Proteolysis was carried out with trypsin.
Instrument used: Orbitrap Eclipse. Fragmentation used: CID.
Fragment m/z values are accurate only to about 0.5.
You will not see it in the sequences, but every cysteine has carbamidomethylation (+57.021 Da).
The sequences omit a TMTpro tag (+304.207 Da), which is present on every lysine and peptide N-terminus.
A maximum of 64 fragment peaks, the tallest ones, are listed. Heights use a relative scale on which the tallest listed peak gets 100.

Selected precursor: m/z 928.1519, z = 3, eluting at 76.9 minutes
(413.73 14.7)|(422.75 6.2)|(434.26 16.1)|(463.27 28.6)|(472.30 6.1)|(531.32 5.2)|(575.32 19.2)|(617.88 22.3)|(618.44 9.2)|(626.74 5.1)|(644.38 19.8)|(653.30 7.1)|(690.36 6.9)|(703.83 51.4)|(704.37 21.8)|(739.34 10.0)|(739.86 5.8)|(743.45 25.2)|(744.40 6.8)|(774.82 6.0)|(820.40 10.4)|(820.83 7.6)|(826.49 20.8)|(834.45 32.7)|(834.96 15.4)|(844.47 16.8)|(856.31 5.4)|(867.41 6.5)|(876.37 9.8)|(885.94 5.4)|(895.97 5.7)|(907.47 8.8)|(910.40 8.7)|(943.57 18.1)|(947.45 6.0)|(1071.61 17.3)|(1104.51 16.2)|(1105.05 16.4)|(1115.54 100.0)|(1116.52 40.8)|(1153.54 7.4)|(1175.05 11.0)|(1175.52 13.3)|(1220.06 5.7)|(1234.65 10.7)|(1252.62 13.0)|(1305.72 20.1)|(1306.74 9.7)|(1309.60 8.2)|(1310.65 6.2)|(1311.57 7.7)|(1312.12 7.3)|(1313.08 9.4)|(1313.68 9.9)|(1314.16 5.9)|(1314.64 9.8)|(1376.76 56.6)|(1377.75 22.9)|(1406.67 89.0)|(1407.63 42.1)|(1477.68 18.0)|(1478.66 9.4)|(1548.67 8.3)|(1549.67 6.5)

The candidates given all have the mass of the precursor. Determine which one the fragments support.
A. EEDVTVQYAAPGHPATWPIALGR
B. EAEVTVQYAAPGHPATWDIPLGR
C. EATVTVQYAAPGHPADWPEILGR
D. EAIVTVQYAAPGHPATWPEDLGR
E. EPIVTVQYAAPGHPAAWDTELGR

EPIVTVQYAAPGHPAAWDTELGR, candidate E. Count of matched b and y ions: 4 for A, 6 for B, 4 for C, 4 for D and 29 for E.

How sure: secure
Annotated peaks:
| m/z | ion |
|---|---|
| 422.75 | b_5(2+) |
| 434.26 | b_1 |
| 472.30 | b_6(2+) |
| 531.32 | b_2 |
| 575.32 | y_5 |
| 617.88 | y_11-H2O(2+) or b_8(2+) |
| 626.74 | y_11(2+) |
| 644.38 | b_3 |
| 690.36 | y_6 |
| 703.83 | y_13(2+) |
| 739.34 | y_14(2+) |
| 743.45 | b_4 |
| 744.40 | b_4 iso1 |
| 774.82 | y_15(2+) |
| 826.49 | b_5-H2O |
| 834.45 | b_13(2+) |
| 844.47 | b_5 |
| 856.31 | y_16(2+) |
| 876.37 | y_7 |
| 943.57 | b_6 |
| 947.45 | y_8 |
| 1071.61 | b_7 |
| 1105.05 | b_18(2+) |
| 1115.54 | y_10 |
| 1116.52 | y_10 iso1 |
| 1175.52 | y_22(2+) |
| 1220.06 | b_20(2+) |
| 1234.65 | b_8 |
| 1252.62 | y_11 |
| 1305.72 | b_9 |
| 1306.74 | b_9 iso1 |
| 1309.60 | y_12 |
| 1310.65 | y_12 iso1 |
| 1376.76 | b_10 |
| 1377.75 | b_10 iso1 |
| 1406.67 | y_13 |
| 1407.63 | y_13 iso1 |
| 1477.68 | y_14 |
| 1478.66 | y_14 iso1 |
| 1548.67 | y_15 |
| 1549.67 | y_15 iso1 |